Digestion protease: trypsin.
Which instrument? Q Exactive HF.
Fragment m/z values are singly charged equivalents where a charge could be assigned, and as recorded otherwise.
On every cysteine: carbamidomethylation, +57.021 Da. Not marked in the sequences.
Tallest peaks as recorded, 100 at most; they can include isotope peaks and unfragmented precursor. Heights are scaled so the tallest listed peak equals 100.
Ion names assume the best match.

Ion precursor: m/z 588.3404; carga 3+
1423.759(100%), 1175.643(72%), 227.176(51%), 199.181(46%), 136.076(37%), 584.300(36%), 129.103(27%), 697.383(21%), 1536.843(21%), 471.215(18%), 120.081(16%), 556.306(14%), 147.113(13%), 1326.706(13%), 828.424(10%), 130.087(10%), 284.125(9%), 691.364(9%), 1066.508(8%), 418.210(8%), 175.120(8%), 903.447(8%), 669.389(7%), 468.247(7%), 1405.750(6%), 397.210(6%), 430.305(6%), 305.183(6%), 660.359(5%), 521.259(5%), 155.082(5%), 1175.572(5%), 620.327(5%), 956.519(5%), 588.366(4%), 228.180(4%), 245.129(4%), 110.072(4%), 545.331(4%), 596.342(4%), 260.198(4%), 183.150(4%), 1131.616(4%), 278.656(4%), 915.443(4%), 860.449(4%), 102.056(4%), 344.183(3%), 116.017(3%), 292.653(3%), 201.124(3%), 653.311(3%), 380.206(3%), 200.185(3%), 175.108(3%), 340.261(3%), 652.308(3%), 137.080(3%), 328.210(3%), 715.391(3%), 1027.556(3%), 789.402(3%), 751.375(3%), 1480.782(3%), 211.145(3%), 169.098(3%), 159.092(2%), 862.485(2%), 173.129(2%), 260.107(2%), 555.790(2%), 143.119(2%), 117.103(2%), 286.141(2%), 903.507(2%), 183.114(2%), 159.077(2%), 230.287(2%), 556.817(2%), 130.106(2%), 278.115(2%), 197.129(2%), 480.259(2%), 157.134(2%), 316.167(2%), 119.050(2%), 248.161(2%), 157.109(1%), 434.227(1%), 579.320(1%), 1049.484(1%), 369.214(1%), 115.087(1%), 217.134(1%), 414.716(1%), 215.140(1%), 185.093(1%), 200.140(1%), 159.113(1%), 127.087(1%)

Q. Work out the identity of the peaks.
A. 147.113 [y1 +K] | 248.161 [y2 +T] | 305.183 [y3 +G] | 434.227 [y4 +E] | 521.259 [y5 +S] | 620.327 [y6 +V] | 691.364 [y7 +A] | 828.424 [y8 +H] | 414.716 [y8++] | 956.519 [y9 +K] | 1027.556 [y10 +A] | 1326.706 [y13 +GEL] | 1423.759 [y14 +P] | 1536.843 [y15 +L] | 227.176 [b2 +LL] | 340.261 [b3 +L] | 129.103 [y1-H2O] | 130.087 [y1-NH3] | 1405.750 [y14-H2O] | 199.181 [a2] | 127.087 [internal PG-CO] | 155.082 [internal PG] | 159.077 [internal GT] | 183.150 [internal LP-CO] | 200.140 [internal AK] | 211.145 [internal LP] | 284.125 [internal PGE] | 397.210 [internal LPGE] | 468.247 [internal PGELA] | 596.342 [internal PGELAK] | 102.056 [imm E] | 110.072 [imm H] | 130.106 [y1-H2O M+1] | 200.185 [a2 M+1] | 228.180 [b2 M+1]

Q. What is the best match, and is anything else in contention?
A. LLLPGELAKHAVSEGTK
Confidence: 0.99

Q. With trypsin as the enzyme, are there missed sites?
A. It contains 1, located after K9.

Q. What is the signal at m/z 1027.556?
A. The ion observed at m/z 1027.556 is y10. It represents the last 10 residues (AKHAVSEGTK), charge 1+.

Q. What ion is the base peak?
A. You are looking at y14 at m/z 1423.759, which corresponds to the last 14 residues (PGELAKHAVSEGTK), charge 1+.

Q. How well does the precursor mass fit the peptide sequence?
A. Error +0.3 ppm vs. calculated m/z 588.3402.